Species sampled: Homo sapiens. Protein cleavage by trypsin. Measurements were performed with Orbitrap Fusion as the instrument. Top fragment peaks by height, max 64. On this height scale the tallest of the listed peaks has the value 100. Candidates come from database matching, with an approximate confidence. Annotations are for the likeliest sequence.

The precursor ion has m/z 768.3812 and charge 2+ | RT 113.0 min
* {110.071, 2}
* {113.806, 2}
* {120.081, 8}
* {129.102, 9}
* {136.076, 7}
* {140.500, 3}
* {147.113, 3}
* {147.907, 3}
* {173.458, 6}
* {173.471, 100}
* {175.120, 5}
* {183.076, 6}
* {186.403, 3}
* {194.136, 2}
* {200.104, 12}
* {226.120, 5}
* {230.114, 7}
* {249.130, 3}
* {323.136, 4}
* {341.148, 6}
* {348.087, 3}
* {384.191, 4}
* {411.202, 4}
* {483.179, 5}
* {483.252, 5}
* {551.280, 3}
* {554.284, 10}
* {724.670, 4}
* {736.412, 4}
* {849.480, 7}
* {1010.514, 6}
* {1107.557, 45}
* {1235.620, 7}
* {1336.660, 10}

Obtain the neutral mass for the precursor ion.
1534.748 Da [(m/z − 1.00728) × 2].

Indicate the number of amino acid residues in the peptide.
Residues: 14.

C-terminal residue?
Arginine (R)

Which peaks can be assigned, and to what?
175.12 (y1 +R), 736.41 (y6), 849.48 (y7 +L), 1010.51 (y8 +C[Carboxymethyl]), 1107.56 (y9 +P), 554.28 (y9²⁺), 1235.62 (y11 +GA), 1336.66 (y12 +T), 200.10 (b2 +AQ), 183.08 (b2-NH3), 341.15 (b4-NH3), 411.20 (b5-H2O), 226.12 (internal GAP), 230.11 (internal QT), 120.08 (immonium F)

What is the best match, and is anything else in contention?
AQTGAPC[Carboxymethyl]LSFDIVR
Chance of being right: 99%

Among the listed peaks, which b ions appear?
b2.

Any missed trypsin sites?
Missed cleavages: none.

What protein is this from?
Glutamate-rich WD repeat-containing protein 1 (GRWD1, Q9BQ67), residues 60 to 73.

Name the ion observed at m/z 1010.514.
The peak at m/z 1010.514 is assigned to y8, which represents the last 8 residues (CLSFDIVR), charge 1+.